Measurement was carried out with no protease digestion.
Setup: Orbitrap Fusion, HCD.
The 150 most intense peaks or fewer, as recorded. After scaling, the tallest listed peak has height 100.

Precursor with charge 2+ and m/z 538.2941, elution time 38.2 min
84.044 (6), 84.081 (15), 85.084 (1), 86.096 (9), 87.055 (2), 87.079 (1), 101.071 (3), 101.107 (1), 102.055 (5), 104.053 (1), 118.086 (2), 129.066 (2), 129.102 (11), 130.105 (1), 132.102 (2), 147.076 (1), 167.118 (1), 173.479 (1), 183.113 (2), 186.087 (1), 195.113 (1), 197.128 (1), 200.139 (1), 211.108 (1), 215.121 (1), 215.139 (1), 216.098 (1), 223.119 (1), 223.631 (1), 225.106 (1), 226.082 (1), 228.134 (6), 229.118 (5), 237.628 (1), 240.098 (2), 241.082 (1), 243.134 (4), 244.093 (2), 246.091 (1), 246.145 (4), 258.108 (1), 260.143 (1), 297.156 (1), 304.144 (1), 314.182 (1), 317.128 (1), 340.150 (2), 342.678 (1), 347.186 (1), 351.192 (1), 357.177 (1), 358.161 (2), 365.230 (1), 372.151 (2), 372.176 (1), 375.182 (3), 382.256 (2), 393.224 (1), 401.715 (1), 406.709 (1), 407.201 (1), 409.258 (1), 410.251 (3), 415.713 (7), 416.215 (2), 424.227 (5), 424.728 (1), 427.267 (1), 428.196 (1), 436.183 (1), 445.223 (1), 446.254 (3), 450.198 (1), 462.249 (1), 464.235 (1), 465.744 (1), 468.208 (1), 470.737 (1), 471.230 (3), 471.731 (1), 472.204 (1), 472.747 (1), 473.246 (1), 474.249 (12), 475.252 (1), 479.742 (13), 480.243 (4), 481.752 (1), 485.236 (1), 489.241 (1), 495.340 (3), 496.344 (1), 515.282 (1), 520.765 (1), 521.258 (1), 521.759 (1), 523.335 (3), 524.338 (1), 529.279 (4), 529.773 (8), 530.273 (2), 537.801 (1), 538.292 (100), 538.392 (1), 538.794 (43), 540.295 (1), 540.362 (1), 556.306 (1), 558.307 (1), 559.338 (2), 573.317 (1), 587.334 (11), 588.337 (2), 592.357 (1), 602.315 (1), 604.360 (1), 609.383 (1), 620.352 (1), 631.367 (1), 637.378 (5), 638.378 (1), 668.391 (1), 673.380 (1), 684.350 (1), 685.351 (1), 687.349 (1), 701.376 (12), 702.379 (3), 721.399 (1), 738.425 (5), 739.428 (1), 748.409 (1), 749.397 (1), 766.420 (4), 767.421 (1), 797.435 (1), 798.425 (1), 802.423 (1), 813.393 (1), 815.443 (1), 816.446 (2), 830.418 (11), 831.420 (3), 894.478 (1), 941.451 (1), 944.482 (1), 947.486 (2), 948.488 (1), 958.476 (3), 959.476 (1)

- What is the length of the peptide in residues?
  A total of 9 residues.

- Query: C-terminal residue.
  Leucine or isoleucine, i.e. L/I.

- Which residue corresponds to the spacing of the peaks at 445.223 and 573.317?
  Measured gap 128.094 versus residue mass 128.095: a match to lysine (K).

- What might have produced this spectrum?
  KMNAKLEEL
Estimated probability: 99%
Other candidates: nothing close

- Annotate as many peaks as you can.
  132.102 y1, 631.367 y5, 816.446 y7, 947.486 y8, 474.249 y8^2, 260.143 b2, 445.223 b4, 573.317 b5, 815.443 b7, 944.482 b8, 472.747 b8^2, 243.134 y2-H2O, 372.176 y3-H2O, 428.196 b4-NH3, 668.391 b6-H2O, 797.435 b7-H2O, 798.425 b7-NH3, 464.235 b8-NH3^2, 101.107 a1, 538.292 prec^2, 84.044 E-H2O immonium, 84.081 K-NH3 immonium, 86.096 L/I immonium, 87.055 N immonium, 102.055 E immonium, 104.053 M immonium, 85.084 K-NH3 immonium+i, 473.246 b8^2+i, 538.794 prec^2+i, 948.488 y8+i
Likely interfering peptide: RM(ox)AVLNEQV (2+), giving 118.086 y1, 246.145 y2, 304.144 b2, 375.182 b3, 587.334 b5, 602.315 y5, 701.376 b6, 830.418 b7, 958.476 b8